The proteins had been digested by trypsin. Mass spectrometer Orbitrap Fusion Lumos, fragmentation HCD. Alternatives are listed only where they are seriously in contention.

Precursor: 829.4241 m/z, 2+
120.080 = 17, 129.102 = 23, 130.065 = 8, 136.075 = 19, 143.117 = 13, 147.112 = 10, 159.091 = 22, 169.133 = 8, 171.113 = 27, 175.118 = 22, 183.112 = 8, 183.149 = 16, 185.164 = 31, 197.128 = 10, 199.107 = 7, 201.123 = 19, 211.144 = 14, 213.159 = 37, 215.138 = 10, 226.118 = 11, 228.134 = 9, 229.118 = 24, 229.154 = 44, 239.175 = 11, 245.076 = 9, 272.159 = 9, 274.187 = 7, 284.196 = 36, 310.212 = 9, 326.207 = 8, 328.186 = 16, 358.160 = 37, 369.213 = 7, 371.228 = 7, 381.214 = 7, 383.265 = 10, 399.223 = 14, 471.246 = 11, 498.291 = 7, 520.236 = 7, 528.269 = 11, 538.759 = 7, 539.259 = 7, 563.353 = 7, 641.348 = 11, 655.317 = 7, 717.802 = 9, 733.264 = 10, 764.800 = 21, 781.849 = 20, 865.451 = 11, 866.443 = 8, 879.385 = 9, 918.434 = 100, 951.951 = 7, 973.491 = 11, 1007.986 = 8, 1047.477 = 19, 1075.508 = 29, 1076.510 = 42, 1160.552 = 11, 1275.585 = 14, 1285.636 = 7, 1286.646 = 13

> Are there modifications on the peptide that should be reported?
Nope.

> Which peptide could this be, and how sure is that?
1. AVLVDLEPTVCDEVR - 0.99

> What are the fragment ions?
143.117	a2
171.113	b2
175.118	y1
274.187	y2
284.196	b3
328.186	int LVD
358.160	int DLE
383.265	b4
498.291	b5
918.434	y8
1047.477	y9
1160.552	y10
1275.585	y11

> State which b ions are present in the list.
b2, b3, b4 and b5.